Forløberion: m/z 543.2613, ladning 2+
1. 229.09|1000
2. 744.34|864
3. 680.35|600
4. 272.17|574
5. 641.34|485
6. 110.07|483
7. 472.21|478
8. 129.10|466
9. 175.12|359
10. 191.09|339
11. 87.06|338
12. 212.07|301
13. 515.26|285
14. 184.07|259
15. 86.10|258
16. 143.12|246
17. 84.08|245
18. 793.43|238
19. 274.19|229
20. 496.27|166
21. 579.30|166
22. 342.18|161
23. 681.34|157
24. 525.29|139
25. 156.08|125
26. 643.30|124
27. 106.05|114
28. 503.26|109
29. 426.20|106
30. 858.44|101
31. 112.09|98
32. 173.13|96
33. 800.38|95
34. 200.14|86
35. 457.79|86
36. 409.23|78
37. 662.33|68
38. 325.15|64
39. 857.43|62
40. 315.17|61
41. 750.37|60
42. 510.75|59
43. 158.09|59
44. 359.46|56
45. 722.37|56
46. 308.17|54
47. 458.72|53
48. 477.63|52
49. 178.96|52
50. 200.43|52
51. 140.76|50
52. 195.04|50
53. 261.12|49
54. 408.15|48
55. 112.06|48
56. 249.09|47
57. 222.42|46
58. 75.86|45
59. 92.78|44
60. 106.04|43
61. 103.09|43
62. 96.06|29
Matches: {"NNITM(ox)SHPR": "99%"}
Bonds covered: 7 of 8
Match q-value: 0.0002
Protein match: Pup--protein ligase (pafA, A0ABY3Z9S6)
Protein positions: 342-350
Protein's organism: Streptomyces rimosus
Precursor neutral mass: 1084.508 Da
Residues the ladder does not order: none
Peak labels: 86.10 is imm. L/I; 87.06 is a1; 110.07 is imm. H; 112.09 is imm. R-NH3; 158.09 is y1-NH3; 175.12 is y1; 212.07 is b2-NH3; 229.09 is b2; 249.09 is TM(ox) internal; 272.17 is y2; 325.15 is b3-NH3; 342.18 is b3; 409.23 is y3; 426.20 is b4-NH3; 496.27 is y4; 579.30 is y5-CH4SO; 643.30 is y5; 680.35 is y6-CH4SO; 744.34 is y6; 793.43 is y7-CH4SO; 857.43 is y7

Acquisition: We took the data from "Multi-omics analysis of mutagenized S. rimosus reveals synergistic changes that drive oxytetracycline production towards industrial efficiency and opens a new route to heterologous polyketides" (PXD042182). The material is from Streptomyces rimosus subsp. rimosus. Recorded for this sample: material: cells. The sample was digested using trypsin. Acquisition was done on Q Exactive HF. Note that fragments of known charge are reported as if singly charged.